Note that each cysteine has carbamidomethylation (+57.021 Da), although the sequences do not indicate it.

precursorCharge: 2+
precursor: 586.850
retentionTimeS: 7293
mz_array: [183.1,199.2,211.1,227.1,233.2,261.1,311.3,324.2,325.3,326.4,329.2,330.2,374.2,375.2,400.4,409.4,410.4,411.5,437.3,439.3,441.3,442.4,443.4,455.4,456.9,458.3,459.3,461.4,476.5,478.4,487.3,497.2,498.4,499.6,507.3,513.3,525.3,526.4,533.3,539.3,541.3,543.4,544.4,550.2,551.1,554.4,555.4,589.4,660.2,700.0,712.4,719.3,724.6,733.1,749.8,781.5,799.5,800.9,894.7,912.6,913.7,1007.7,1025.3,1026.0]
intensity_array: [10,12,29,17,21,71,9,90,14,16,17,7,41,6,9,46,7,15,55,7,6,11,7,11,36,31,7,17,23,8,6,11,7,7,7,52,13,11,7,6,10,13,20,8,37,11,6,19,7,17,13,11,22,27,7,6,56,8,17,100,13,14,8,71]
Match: IFISQPILLE
Match confidence: 0.90
Alternatives: FISQPILLEL (0.05)
Different peptides fit this precursor.
Modified residues: none | Elemental formula: C57H93N11O15 | Intensity explained: 28% | Bonds covered: 5 of 9 | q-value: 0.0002 | Taxon: Schizosaccharomyces pombe | Measured neutral mass: 1171.685 Da
Peak annotations, taking the likeliest candidate: a2 (233.2), y2 (261.1), y3 or b3 (374.2), b4 (461.4), y4 (487.3), b5 (589.4), y6 (712.4), y7 or b7 (799.5), y8 (912.6), y8 iso1 (913.7), b9-H2O (1007.7)

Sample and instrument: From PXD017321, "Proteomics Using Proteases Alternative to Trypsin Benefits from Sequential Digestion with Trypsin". Species sampled: Schizosaccharomyces pombe OY26. Instrument: LTQ Orbitrap Elite, CID. Expect fragment mass errors of up to 0.5 m/z.